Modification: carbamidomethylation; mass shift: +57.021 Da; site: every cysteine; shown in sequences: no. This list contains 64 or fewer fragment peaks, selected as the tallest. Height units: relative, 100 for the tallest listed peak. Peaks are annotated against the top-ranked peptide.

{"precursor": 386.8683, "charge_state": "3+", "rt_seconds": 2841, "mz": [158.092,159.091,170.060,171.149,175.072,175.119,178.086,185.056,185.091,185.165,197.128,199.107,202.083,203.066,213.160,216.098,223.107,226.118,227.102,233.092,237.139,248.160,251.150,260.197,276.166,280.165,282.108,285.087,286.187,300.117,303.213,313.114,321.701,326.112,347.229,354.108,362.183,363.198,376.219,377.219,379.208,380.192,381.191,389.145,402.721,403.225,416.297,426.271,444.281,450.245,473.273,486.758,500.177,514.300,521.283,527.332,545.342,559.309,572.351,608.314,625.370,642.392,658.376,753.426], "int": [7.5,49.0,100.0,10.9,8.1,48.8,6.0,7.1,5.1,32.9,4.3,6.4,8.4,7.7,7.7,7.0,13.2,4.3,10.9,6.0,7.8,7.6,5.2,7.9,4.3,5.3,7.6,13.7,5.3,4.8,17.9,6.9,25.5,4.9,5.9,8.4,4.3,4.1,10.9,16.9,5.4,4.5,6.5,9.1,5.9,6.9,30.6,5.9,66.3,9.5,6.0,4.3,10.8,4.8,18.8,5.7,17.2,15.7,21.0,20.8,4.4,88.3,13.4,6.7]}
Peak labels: 642.392 is y_5 | 159.091 is imm W | 175.119 is y_1 | 416.297 is y_3 | 321.701 is y_5++ | 303.213 is y_2 | 545.342 is y_4 | 377.219 is y_6-NH3++ | 500.177 is b_4-NH3 | 389.145 is b_3 | 158.092 is y_1-NH3 | 753.426 is y_6-NH3 | 381.191 is p-NH3+++ | 527.332 is y_4-H2O | 286.187 is y_2-NH3 | 625.370 is y_5-NH3 | 486.758 is y_8++
Peptide call: WDSQPEIKR
Probability: 99%
Modifications: none; Backbone bonds with an ion: 7 of 8; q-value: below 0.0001; From protein: NAD-dependent epimerase/dehydratase domain-containing protein (SPO2421, Q5LQR7); Residues: 274-282
Probably mixed in: IVDPSIK (2+), giving 213.160 is b_2 | 260.197 is y_2 | 347.229 is y_3 | 444.281 is y_4 | 559.309 is y_5 | 658.376 is y_6

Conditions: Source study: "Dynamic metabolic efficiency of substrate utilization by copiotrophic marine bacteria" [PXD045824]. Species in the dataset: Alteromonas macleodii and Ruegeria pomeroyi DSS-3. Recorded for this sample: strain: DSS-3; material: cells; medium: acetate. The digestion used trypsin. Instrument: Orbitrap Fusion.